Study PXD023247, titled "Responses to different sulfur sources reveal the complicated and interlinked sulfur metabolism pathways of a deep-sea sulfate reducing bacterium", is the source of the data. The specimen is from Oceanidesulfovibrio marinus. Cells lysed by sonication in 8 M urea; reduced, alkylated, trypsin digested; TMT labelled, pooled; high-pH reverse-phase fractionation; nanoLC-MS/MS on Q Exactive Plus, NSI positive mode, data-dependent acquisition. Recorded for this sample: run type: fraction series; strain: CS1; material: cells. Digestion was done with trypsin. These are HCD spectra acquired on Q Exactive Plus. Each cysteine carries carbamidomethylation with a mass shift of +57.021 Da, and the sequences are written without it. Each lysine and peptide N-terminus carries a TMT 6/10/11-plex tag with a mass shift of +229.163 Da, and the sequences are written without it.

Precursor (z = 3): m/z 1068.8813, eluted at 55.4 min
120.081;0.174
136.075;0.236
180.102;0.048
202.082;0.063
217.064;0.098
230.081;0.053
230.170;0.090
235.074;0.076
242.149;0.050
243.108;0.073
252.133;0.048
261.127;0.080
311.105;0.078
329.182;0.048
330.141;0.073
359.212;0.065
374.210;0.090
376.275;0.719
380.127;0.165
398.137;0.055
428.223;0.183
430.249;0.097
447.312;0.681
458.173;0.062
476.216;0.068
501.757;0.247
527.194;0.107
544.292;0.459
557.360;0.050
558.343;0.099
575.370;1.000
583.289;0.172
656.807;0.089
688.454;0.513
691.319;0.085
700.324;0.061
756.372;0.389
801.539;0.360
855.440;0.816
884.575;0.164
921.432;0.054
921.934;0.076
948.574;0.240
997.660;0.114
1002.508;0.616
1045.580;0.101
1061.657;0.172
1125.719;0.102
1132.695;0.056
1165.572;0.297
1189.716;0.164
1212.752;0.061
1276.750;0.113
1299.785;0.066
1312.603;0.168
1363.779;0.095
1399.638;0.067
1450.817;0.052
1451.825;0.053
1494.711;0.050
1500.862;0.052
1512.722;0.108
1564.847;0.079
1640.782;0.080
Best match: EANPDVFYM[Oxidation]SLQNSSSGALM[Oxidation]LIQAK
Conf.: almost certain
Chemical formula: C134[13C]8H228N32[15N]2O45S2; Backbone bonds with an ion: 23 of 24; Source protein: Branched-chain amino acid ABC transporter substrate-binding protein (DQK91_04950, A0A6P1ZNW6); Location: 217-241
Fragment annotation:
120.081;0.174 (imm F)
136.075;0.236 (imm Y)
180.102;0.048 (unknown)
202.082;0.063 (internal NS)
217.064;0.098 (internal M[Oxidation]S-H2O)
230.081;0.053 (unknown)
230.170;0.090 (tag ion)
235.074;0.076 (internal M[Oxidation]S)
242.149;0.050 (internal LQ)
243.108;0.073 (internal QN)
252.133;0.048 (unknown)
261.127;0.080 (internal LM[Oxidation])
311.105;0.078 (internal YM[Oxidation])
329.182;0.048 (internal SLQ)
330.141;0.073 (internal QNS)
359.212;0.065 (b(1))
374.210;0.090 (internal LM[Oxidation]L)
376.275;0.719 (y(1))
380.127;0.165 (internal YM[Oxidation]S-H2O)
398.137;0.055 (internal YM[Oxidation]S)
428.223;0.183 (unknown)
430.249;0.097 (b(2))
447.312;0.681 (y(2))
458.173;0.062 (internal FYM[Oxidation])
476.216;0.068 (internal M[Oxidation]SLQ)
501.757;0.247 (unknown)
527.194;0.107 (unknown)
544.292;0.459 (b(3))
557.360;0.050 (y(3)-H2O)
558.343;0.099 (y(3)-NH3)
575.370;1.000 (y(3))
583.289;0.172 (unknown)
656.807;0.089 (unknown)
688.454;0.513 (y(4))
691.319;0.085 (unknown)
700.324;0.061 (unknown)
756.372;0.389 (b(5))
801.539;0.360 (y(5))
855.440;0.816 (b(6))
884.575;0.164 (y(6)-CH4SO)
921.432;0.054 (unknown)
921.934;0.076 (unknown)
948.574;0.240 (y(6))
997.660;0.114 (y(7)-CH4SO)
1002.508;0.616 (b(7))
1045.580;0.101 (unknown)
1061.657;0.172 (y(7))
1125.719;0.102 (y(9)-CH4SO)
1132.695;0.056 (y(8))
1165.572;0.297 (b(8))
1189.716;0.164 (y(9))
1212.752;0.061 (y(10)-CH4SO)
1276.750;0.113 (y(10))
1299.785;0.066 (y(11)-CH4SO)
1312.603;0.168 (b(9))
1363.779;0.095 (y(11))
1399.638;0.067 (b(10))
1450.817;0.052 (y(12))
1451.825;0.053 (y(12) iso1)
1494.711;0.050 (b(11)-H2O)
1500.862;0.052 (y(13)-CH4SO)
1512.722;0.108 (b(11))
1564.847;0.079 (y(13))
1640.782;0.080 (b(12))